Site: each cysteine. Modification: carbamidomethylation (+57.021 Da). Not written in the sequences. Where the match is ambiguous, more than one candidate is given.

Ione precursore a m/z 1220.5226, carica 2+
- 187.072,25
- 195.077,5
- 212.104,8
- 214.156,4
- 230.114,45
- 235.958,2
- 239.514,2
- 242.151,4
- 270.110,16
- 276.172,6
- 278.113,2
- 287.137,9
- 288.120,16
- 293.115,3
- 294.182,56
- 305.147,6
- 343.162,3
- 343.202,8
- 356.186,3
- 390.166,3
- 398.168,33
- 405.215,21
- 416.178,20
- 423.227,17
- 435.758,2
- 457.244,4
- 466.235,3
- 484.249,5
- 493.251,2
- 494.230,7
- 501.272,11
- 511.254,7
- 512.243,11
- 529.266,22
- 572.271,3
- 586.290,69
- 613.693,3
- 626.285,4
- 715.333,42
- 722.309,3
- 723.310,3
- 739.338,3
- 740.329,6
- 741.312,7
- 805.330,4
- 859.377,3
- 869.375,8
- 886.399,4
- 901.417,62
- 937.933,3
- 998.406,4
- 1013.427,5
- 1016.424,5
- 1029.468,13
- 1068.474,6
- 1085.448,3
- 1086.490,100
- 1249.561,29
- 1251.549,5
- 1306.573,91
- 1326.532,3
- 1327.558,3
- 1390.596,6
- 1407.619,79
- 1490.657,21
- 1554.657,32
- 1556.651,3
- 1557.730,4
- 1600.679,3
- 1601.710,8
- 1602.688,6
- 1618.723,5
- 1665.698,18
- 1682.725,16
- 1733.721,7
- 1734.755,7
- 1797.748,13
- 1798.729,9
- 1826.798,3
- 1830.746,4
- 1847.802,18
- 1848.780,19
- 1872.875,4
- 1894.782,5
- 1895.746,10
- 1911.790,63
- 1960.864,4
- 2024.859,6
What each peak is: y(2) +FK (294.182), y(3) +E (423.227), y(4) +Y (586.290), y(5) +E (715.333), y(6) +W (901.417), y(7) +Q (1029.468), y(8) +G (1086.490), y(9) +Y (1249.561), y(10) +G (1306.573), y(11) +T (1407.619), y(12) +M[Oxidation] (1554.657), y(13) +Q (1682.725), y(14) +D (1797.748), y(15) +N (1911.790), y(16) +I (2024.859), b(2) +GE (187.072), b(3) +T (288.120), b(4) +Q (416.178), b(5) +I (529.266), b(8) +NDQ (886.399), y(2)-H2O (276.172), y(3)-H2O (405.215), y(8)-H2O (1068.474), y(11)-NH3 (1390.596), y(12)-CH4SO (1490.657), y(13)-CH4SO (1618.723), y(13)-NH3 (1665.698), y(15)-CH4SO (1847.802), y(15)-NH3 (1894.782), b(3)-H2O (270.110), b(4)-H2O (398.168), b(5)-H2O (511.254), b(5)-NH3 (512.243), b(6)-NH3 (626.285), b(7)-H2O (740.329), b(7)-NH3 (741.312), b(8)-NH3 (869.375), a(5) (501.272), internal TQ-H2O (212.104), internal QI-CO (214.156), internal TQ (230.114), internal QI (242.151), internal GYG (278.113), internal EY (293.115), internal IND (343.162), internal TQI (343.202), internal TQIN (457.244)
Proposed peptide: GETQINDQM[Oxidation]TGYGQWEYEFK [0.99]
PTMs: oxidation on M9
Molecular formula: C107H150N26O38S
Explained intensity: 85%
Measured neutral mass: 2439.031 Da
Order taken from the database: G1-E2, F19-K20

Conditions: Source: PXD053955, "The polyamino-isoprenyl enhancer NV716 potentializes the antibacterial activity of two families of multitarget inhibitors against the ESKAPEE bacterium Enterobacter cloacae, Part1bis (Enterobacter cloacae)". This one is from Enterobacter cloacae. Cells treated overnight with probe plus NV716 were bead-lysed, clicked to desthiobiotin-PEG3-azide and enriched on streptavidin. Proteins ran briefly into a NuPAGE gel and were trypsin digested. LC-MS/MS ran on a Q Exactive Plus with HCD, label-free quantification. Enzyme: trypsin. Mass spectrometer used: Q Exactive Plus. Note that fragments of known charge are reported as if singly charged.